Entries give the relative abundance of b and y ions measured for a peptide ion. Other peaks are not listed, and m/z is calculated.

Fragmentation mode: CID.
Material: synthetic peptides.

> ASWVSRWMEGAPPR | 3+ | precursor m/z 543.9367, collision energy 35
159.076 4 b2
175.119 16 y1
185.116 5 y3++
220.634 1 y4++
249.145 14 y5++
272.172 6 y2
344.182 1 b6++
345.156 9 b3
369.224 57 y3
379.187 10 y7++
437.222 10 b7++
440.262 11 y4
444.224 26 b4
472.226 10 y8++
497.283 52 y5
502.742 20 b8++
550.277 9 y9++
567.263 27 b9++
593.793 100 y10++
595.774 15 b10++
626.326 36 y6
631.293 58 b11++
643.327 34 y11++
687.357 8 b6
728.346 4 b13++
736.367 27 y12++
779.883 2 y13++
873.437 7 b7
943.445 1 y8
1004.477 5 b8
1099.547 1 y9
1133.520 1 b9
1190.541 1 b10
1261.578 1 b11
1285.647 1 y11
1358.631 1 b12

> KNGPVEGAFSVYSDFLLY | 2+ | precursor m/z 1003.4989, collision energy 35
295.165 2 y2
300.167 1 b3
397.219 1 b4
408.249 3 y3
494.248 3 b10++
496.288 8 b5
555.318 5 y4
625.314 17 b12++
625.330 17 b6
670.345 3 y5
682.352 8 b7
726.344 10 b14++
753.389 22 b8
757.377 11 y6
799.878 17 b15++
856.420 74 b16++
900.457 30 b9
912.962 100 b17++
920.440 22 y7
987.489 13 b10
1019.508 4 y8
1086.558 49 b11
1106.540 7 y9
1249.621 29 b12
1253.609 10 y10
1324.646 4 y11
1336.653 9 b13
1381.667 6 y12
1451.680 13 b14
1510.710 7 y13
1598.749 11 b15
1609.778 1 y14
1706.831 1 y15
1711.833 11 b16
1763.853 3 y16
1824.917 1 b17
1877.896 1 y17

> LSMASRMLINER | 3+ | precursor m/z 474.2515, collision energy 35
175.119 1 y1
201.123 13 b2
209.606 1 y3++
266.148 2 y4++
304.162 1 y2
322.690 1 y5++
323.671 2 b6++
332.164 1 b3
388.210 1 y6++
389.191 3 b7++
403.201 3 b4
418.204 6 y3
445.733 10 b8++
466.261 3 y7++
490.233 1 b5
502.275 3 b9++
509.777 11 y8++
531.289 12 y4
545.295 31 y9++
559.296 1 b10++
610.816 100 y10++
623.818 1 b11++
644.373 3 y5
646.334 5 b6
654.332 52 y11++
775.413 1 y6
777.375 2 b7
890.459 1 b8
1003.543 1 b9

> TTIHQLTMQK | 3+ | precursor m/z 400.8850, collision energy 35
138.089 1 y2++
147.113 1 y1
203.103 9 b2
227.126 1 b4++
254.133 1 y4++
275.171 1 y2
291.156 1 b5++
316.187 1 b3
347.698 2 b6++
374.705 7 y6++
398.222 1 b7++
406.212 2 y3
443.234 5 y7++
453.246 2 b4
499.776 100 y8++
507.260 9 y4
527.771 8 b9++
550.300 19 y9++
581.304 1 b5
620.344 1 y5
694.388 1 b6
748.402 2 y6
795.436 1 b7
926.476 1 b8

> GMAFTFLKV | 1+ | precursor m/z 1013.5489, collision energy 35
359.265 11 y3
407.175 11 b4
506.334 21 y4
508.222 11 b5
607.381 27 y5
655.291 40 b6
754.450 19 y6
768.375 100 b7
825.487 16 y7
896.470 58 b8

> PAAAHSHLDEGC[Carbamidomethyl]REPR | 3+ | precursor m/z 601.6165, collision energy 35
175.119 1 y1
201.111 2 y3++
224.619 1 b5++
240.134 9 b3
268.135 1 b6++
272.172 39 y2
279.161 1 y4++
311.171 4 b4
336.664 1 b7++
359.177 1 y5++
387.687 14 y6++
393.206 1 b8++
401.214 3 y3
448.230 7 b5
452.209 57 y7++
509.722 11 y8++
515.241 6 b10++
535.262 10 b6
543.752 13 b11++
557.315 12 y4
566.264 72 y9++
623.767 1 b12++
634.794 13 y10++
672.321 3 b7
678.310 24 y11++
701.818 4 b13++
717.346 6 y5
746.839 42 y12++
766.339 100 b14++
774.368 8 y6
782.358 25 y13++
785.405 7 b8
814.865 3 b15++
817.876 43 y14++
853.395 14 y15++
900.432 27 b9
903.410 5 y7
1018.437 1 y8
1029.475 4 b10
1086.496 1 b11

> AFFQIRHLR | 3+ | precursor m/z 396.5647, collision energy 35
144.605 1 y2++
175.119 2 y1
213.135 1 y3++
219.113 63 b2
288.203 2 y2
291.185 6 y4++
347.727 16 y5++
366.181 3 b3
382.216 8 b6++
411.756 1 y6++
425.262 7 y3
450.746 2 b7++
494.240 2 b4
507.288 2 b8++
558.825 100 y8++
581.363 1 y4
607.324 1 b5
694.447 1 y5
763.425 1 b6
900.484 1 b7

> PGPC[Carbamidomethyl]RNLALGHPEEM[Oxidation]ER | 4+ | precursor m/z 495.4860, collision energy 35
155.081 1 b2
175.119 4 y1
252.134 1 b3
284.637 1 b5++
304.162 1 y2
315.136 1 y7+++
334.143 1 y8+++
341.658 2 b6++
371.838 19 y9+++
391.870 4 b11+++
395.517 2 y10+++
398.200 5 b7++
403.671 100 y6++
412.165 1 b4
433.212 4 y11+++
433.719 4 b8++
451.197 2 y3
467.235 9 b13+++
471.226 2 y12+++
490.261 7 b9++
510.249 5 b14+++
518.771 3 b10++
557.253 6 y9++
559.261 4 b15+++
568.266 1 b5
576.603 3 y14+++
580.240 8 y4
587.301 77 b11++
592.772 11 y10++
608.954 46 y15+++
627.961 56 y16+++
649.314 3 y11++
682.309 1 b6
700.349 1 b13++
706.335 1 y12++
709.282 5 y5
764.870 1 b14++
784.386 1 y13++
795.393 1 b7
806.335 9 y6
838.388 1 b15++
864.401 1 y14++
866.430 1 b8
941.438 1 y16++
943.394 1 y7
979.514 1 b9
1000.415 1 y8
1036.536 4 b10
1113.499 1 y9
1184.536 1 y10